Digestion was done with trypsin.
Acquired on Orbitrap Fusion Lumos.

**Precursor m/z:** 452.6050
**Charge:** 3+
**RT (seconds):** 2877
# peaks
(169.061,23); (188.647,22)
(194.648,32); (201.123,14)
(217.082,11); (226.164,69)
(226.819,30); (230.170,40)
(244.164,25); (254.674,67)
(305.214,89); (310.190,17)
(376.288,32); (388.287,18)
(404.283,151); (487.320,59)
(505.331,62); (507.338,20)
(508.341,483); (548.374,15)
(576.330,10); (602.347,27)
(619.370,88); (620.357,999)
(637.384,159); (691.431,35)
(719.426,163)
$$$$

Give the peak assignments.
y_1++ 226.164; y_2 508.341; y_2++ 254.674; y_3 637.384; b_1 404.283; b_2 505.331; b_3 620.357; b_4 719.426; y_3-H2O 619.370; y_3-H2O++ 310.190; b_2-H2O 487.320; b_3-H2O 602.347; a_1 376.288; a_4 691.431; int. TD 217.082; intact tag 305.214

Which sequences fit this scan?
[TMTpro]-VTDVEGK[TMTpro]
ID confidence: 0.98
Not ruled out: none